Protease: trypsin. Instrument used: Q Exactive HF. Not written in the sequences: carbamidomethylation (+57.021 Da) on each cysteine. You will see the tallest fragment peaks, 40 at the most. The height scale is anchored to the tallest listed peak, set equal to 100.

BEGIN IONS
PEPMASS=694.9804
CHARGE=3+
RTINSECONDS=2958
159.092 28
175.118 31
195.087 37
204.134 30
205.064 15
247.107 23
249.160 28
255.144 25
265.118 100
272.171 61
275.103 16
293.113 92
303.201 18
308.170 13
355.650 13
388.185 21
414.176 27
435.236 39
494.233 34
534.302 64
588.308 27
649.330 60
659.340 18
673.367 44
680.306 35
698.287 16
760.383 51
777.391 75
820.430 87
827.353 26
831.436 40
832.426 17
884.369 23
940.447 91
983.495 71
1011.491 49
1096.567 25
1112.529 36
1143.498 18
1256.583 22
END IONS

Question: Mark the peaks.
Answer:
- 159.092: Imm-W
- 175.118: y1+
- 195.087: b2+
- 205.064: M[Oxidation]G internal
- 255.144: y2-NH3+
- 272.171: y2+
- 308.170: b3+
- 414.176: b7++
- 435.236: y3+
- 494.233: b5+
- 534.302: y4+
- 649.330: y5+
- 680.306: b6+
- 777.391: y6+
- 827.353: b7+
- 884.369: b8+
- 940.447: y7+
- 1011.491: y8+
- 1112.529: y9+
- 1143.498: b11+
- 1256.583: y11+

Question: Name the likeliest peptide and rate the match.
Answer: GHLDAWM[Oxidation]GSTAYQDVYPR
Certainty: confident, 99%
Another precursor seems to contribute: EYLYFNQQVGK (2+), giving y2+ 204.134, b2+ 293.113, y3+ 303.201, y7+ 820.430, y8+ 983.495, y9+ 1096.567